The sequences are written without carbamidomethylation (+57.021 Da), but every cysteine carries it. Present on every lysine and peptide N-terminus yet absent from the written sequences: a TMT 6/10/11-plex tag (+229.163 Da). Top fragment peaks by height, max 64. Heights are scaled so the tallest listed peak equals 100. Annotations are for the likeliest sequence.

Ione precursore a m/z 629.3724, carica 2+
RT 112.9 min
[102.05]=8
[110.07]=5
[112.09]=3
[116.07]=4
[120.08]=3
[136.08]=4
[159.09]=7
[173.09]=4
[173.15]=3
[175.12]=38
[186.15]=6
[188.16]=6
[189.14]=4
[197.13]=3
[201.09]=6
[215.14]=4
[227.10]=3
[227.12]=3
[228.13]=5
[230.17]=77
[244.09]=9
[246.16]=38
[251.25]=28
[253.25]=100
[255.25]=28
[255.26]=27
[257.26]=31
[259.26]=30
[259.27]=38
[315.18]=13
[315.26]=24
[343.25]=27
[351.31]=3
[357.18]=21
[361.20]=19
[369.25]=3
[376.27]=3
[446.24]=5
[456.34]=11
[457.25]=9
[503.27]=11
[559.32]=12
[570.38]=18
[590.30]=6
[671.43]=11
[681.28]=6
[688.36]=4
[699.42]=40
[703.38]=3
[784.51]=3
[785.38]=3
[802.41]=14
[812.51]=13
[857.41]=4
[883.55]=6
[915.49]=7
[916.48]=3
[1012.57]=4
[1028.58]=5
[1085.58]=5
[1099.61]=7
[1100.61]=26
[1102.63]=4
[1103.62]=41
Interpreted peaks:
102.05: imm. E
112.09: imm. R-NH3
175.12: y1
230.17: whole tag
246.16: y2
315.26: a1
343.25: b1
357.18: internal INE
446.24: y4
456.34: b2
559.32: y5
570.38: b3
671.43: a4
688.36: y6
699.42: b4
784.51: a5
785.38: y7-NH3
802.41: y7
812.51: b5
883.55: b6
915.49: y8
Proposed peptide: LINEIAEAR
Probability correct: 99%
Mods: only the fixed ones | Mass error: +0.9 ppm | Protein: Elongation factor 1-delta (MGAL_10B031759, A0A8B6E013) | Species: Mytilus galloprovincialis

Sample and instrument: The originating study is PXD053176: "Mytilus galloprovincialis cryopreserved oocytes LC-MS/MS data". organism=Mytilus galloprovincialis. Sample details: material: oocytes; multiplexed conditions: seawater control, DMSO 1.5 M, ethylene glycol 1.5 M, each cryoprotectant with flash freezing or monitored slow freezing; fraction: 4. Enzymatic digestion was performed using trypsin. Instrument = LTQ Orbitrap Elite.